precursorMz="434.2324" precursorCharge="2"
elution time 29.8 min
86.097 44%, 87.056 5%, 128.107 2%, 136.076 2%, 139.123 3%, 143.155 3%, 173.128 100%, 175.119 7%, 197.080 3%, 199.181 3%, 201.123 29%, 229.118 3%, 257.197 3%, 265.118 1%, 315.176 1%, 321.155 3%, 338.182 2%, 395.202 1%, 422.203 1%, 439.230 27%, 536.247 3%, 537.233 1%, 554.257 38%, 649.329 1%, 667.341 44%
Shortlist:
- SLIDTYR	99%
Modifications: none
Theoretical neutral mass: 866.4498 Da
Matched intensity: 93%
Backbone bonds with an ion: 5 of 6
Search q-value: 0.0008
Protein match: Glycoside hydrolase family 92 protein (SMACR_00804, A0A8S8ZV75)
Position in protein: 390-396
Neutral mass: 866.450 Da
Residues the ladder does not order: S1-L2
Fragment annotation:
ion	m/z
imm(L/I)	86.097
imm(Y)	136.076
a2	173.128
y1	175.119
b2	201.123
int. ID	229.118
int. TY	265.118
y2-NH3	321.155
y2	338.182
y3-NH3	422.203
y3	439.230
y4-H2O	536.247
y4-NH3	537.233
y4	554.257
y5-H2O	649.329
y5	667.341

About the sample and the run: The sample derives from Sordaria macrospora. The sample: strain: R19027 (wild type); genotype: wild type; genome: PRJNA391581; material: mycelium; time: 7 days; medium: BMM liquid medium; method: trypsin digestion, pH 8. The protease used was trypsin.